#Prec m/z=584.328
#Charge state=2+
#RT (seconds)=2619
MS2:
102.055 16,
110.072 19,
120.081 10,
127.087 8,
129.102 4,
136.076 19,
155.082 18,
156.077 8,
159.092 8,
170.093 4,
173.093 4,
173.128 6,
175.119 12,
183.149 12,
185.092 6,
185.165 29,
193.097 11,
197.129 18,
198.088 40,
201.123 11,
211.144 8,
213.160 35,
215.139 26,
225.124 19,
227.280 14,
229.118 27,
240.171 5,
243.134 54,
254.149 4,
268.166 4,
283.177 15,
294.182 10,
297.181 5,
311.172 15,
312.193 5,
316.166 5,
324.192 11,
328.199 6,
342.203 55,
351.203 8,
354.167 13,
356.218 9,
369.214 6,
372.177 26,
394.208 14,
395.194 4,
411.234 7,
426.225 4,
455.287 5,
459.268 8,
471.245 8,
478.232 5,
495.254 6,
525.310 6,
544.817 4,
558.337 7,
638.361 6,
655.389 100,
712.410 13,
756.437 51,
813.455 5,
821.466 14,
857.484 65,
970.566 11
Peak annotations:
* 655.389 = y(7)
* 857.484 = y(9)
* 756.437 = y(8)
* 198.088 = b(2)
* 283.177 = a(3)
* 311.172 = b(3)
* 394.208 = b(4)-18
* 175.119 = y(1)
* 970.566 = y(10)
* 294.182 = int. PLT-18
* 459.268 = y(5)
* 558.337 = y(6)
* 328.199 = y(7)(2+)
* 638.361 = y(7)-17
* 525.310 = y(11)-18(2+)
* 495.254 = b(5)-18
* 312.193 = int. PLT
* 254.149 = int. PVG
* 170.093 = a(2)
Match: [+43.0058]-GPLTTPVGGGIR 85%
Modified residues: carbamylation on the N-terminus | Molecular formula: C50H86N16O16 | Bonds covered: 7 of 11 | Measured neutral mass: 1166.641 Da

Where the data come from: For digestion, trypsin was used. How were the ions fragmented? By HCD.